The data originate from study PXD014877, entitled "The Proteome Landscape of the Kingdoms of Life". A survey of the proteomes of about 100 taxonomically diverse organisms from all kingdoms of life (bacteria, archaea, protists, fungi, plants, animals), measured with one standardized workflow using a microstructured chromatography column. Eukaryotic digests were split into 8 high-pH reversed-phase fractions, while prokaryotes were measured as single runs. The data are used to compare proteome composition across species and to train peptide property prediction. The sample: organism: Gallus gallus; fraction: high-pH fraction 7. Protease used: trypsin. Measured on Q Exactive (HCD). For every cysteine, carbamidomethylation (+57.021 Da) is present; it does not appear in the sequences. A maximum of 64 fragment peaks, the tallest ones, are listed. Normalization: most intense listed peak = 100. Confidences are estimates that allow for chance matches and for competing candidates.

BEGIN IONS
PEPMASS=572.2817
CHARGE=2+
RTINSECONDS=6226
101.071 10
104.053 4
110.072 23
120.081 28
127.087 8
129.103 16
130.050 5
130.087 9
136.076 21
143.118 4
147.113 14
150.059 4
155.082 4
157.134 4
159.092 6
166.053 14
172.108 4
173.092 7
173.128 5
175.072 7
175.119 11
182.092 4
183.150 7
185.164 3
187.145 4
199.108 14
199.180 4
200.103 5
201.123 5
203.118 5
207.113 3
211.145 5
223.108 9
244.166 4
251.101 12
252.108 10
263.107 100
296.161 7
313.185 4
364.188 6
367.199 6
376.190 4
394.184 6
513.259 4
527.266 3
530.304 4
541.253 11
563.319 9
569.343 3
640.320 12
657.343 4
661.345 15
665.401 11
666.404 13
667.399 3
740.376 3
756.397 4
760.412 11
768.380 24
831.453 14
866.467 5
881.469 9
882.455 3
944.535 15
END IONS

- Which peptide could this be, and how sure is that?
  HNAAFVQIPM(+15.99)
Confidence in the match: 99%
Close rivals: n/a

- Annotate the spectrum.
  101.071 -> imm(Q); 104.053 -> imm(M); 110.072 -> imm(H); 120.081 -> imm(F); 166.053 -> y(1); 199.108 -> y(2)-CH4SO; 252.108 -> b(2); 263.107 -> y(2); 376.190 -> y(3); 394.184 -> b(4); 513.259 -> a(5); 541.253 -> b(5); 640.320 -> b(6); 768.380 -> b(7); 881.469 -> b(8)